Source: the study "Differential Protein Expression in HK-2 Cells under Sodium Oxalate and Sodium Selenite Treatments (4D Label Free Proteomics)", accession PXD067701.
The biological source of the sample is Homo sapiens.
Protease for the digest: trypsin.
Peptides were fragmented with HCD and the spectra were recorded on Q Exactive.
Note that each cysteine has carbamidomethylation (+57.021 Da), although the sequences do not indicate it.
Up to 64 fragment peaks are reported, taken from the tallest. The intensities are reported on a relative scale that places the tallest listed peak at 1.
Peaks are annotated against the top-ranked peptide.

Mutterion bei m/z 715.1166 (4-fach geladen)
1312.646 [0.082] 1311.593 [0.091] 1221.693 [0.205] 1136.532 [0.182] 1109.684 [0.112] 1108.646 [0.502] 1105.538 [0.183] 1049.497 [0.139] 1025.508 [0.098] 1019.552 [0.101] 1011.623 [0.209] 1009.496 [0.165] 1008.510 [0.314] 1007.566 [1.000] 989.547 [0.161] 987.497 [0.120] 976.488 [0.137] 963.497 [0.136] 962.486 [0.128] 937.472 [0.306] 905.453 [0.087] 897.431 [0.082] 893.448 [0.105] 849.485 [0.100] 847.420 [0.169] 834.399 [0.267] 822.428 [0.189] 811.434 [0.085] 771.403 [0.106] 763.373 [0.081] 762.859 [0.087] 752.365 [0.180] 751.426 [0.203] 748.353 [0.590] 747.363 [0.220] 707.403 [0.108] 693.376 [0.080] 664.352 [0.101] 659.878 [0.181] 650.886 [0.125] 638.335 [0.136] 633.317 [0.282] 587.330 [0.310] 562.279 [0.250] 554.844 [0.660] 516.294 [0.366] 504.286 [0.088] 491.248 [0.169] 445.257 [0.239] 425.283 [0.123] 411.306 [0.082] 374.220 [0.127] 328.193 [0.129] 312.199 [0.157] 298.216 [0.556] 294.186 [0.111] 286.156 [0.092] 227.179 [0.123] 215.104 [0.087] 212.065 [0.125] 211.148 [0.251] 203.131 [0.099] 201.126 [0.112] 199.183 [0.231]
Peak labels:
| m/z | ion |
|---|---|
| 374.220 | y3 |
| 445.257 | y4 |
| 516.294 | y5 |
| 587.330 | y6 |
| 747.363 | y7 |
| 834.399 | y8 |
| 1049.497 | y11 |
| 1136.532 | y12 |
| 298.216 | b3 |
| 411.306 | b4 |
| 286.156 | y2-NH3 |
Sequence: AILLPMDLDAHISSMLSSGASCAAAAQR (prob. 90%)
Bond coverage: 10 of 27
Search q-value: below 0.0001
Order not shown by the fragments: A1-L3, P5-L16, S18-A20, A26-R28